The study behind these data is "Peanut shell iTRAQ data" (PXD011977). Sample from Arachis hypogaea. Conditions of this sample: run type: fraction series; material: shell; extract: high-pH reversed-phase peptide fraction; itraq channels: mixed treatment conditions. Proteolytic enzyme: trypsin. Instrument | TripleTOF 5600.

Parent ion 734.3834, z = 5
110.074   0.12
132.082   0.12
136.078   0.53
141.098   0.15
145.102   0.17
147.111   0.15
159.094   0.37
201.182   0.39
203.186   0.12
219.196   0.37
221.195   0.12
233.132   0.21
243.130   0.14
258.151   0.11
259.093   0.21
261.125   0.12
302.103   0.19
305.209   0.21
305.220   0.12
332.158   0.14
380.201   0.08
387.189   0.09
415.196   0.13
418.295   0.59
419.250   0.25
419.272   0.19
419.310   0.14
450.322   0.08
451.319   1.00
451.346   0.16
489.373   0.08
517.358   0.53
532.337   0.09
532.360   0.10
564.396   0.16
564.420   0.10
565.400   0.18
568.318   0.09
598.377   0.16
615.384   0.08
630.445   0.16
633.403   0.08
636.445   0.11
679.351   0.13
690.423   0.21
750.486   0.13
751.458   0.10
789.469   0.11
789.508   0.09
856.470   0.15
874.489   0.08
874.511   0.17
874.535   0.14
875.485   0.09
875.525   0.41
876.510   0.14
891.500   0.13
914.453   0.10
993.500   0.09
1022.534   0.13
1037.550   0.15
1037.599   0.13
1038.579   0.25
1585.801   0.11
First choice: (+304.21)-NLTGVMGGWHLDAGNVDEGIASSLLEEFK(+304.21) (very likely)
Explained intensity: 24%
Bonds covered: 10 of 28
Neutral mass: 3666.881 Da
Order not shown by the fragments: T3-G4, M6-H10, L11-D12, A13-N15, V16-L25
Identified fragments: y1+ at 451.319 | imm W at 159.094 | b1+ at 419.250 | tag ion at 305.209 | y2+ at 598.377 | y4+ at 856.470 | b10++ at 679.351 | b5+ at 789.469 | b12+ at 1585.801 | b15++ at 914.453 | y25+++ at 993.500 | b2+ at 532.337 | b3-H2O+ at 615.384